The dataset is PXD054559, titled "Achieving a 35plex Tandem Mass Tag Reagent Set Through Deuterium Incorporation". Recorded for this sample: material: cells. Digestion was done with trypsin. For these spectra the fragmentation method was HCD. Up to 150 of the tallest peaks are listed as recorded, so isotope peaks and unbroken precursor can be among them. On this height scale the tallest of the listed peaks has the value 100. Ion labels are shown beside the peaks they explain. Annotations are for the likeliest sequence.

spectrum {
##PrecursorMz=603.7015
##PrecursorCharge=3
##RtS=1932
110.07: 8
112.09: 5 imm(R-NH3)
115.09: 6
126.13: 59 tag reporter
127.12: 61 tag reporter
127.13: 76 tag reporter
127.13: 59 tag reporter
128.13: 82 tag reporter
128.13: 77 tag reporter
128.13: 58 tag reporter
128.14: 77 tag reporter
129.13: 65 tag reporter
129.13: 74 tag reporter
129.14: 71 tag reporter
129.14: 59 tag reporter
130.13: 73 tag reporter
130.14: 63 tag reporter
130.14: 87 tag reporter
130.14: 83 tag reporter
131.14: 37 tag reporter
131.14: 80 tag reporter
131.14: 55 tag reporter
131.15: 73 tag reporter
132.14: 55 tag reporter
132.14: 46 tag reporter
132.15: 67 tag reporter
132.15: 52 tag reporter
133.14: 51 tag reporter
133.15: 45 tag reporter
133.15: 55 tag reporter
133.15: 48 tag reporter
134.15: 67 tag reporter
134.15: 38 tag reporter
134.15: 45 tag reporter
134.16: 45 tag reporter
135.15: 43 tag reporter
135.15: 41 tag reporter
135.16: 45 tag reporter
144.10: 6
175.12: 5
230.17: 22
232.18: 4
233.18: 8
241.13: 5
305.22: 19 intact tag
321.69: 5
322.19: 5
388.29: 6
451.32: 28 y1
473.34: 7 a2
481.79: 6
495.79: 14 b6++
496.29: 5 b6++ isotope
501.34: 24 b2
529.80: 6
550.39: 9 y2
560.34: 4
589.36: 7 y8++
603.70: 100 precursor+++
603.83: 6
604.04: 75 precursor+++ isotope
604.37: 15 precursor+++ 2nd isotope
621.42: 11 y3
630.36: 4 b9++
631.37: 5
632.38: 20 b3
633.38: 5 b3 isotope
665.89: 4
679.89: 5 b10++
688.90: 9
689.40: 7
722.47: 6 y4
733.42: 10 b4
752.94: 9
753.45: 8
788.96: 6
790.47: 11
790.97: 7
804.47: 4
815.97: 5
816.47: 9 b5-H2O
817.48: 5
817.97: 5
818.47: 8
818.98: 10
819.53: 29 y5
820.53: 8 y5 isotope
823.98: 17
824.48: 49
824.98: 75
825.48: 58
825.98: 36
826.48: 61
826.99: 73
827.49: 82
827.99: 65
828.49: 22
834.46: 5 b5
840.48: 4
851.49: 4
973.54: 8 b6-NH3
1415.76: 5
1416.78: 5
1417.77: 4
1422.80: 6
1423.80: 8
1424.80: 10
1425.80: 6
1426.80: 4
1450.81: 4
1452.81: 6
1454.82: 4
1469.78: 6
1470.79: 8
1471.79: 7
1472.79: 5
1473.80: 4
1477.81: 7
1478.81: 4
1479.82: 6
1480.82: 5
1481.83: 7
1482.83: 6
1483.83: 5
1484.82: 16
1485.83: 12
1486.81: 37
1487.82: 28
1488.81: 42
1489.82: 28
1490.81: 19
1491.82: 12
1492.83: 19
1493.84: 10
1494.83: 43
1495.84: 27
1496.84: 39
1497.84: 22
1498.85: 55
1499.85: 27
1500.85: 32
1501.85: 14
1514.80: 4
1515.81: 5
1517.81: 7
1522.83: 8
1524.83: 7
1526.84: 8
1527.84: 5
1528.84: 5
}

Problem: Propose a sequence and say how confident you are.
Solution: (+304.21)-PVMTTRPTAVK(+304.21)
Certainty: 99%